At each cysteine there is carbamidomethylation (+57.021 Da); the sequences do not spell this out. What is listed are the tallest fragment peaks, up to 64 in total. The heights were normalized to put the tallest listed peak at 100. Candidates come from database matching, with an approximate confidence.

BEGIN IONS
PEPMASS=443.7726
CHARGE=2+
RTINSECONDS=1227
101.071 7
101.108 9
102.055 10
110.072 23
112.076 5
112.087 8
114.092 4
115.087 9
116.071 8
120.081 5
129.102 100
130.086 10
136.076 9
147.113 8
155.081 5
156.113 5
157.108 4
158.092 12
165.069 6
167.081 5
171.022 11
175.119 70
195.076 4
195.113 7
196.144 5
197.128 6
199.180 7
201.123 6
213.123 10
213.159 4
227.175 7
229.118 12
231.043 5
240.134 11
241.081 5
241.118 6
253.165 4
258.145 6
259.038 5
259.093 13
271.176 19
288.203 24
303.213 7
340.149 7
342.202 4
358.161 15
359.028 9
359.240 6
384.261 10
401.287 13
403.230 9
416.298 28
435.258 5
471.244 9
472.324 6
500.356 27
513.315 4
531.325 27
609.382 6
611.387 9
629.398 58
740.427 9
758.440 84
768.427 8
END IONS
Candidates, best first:
- KEEVLIR (0.99)
PTMs: none; Elemental formula: C39H71N11O12; Bond coverage: 6 of 6; Protein: Coagulation factor XIII A chain (F13A1, F6UZI2); Position in protein: 585-591; Species: Equus caballus
Explained peaks: 101.108 a1, 102.055 immonium E, 112.087 immonium R-NH3, 157.108 y1-H2O, 158.092 y1-NH3, 175.119 y1, 199.180 internal-LI-CO, 201.123 internal-EV-CO, 213.159 internal-VL, 227.175 internal-LI, 229.118 internal-EV, 240.134 b2-H2O, 241.081 internal-EE-H2O, 241.118 b2-NH3, 258.145 b2, 259.093 internal-EE, 271.176 y2-NH3, 288.203 y2, 340.149 internal-EEV-H2O, 342.202 internal-EVL, 358.161 internal-EEV, 384.261 y3-NH3, 401.287 y3, 435.258 precursor-NH3++, 471.244 internal-EEVL, 500.356 y4, 611.387 y5-H2O, 629.398 y5, 740.427 y6-H2O, 758.440 y6

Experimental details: Biological source: Equus caballus. Experimental condition: material: synovial fluid; extract: ProteoMiner depleted. Peptides were produced with trypsin as the protease. Instrument: Q Exactive.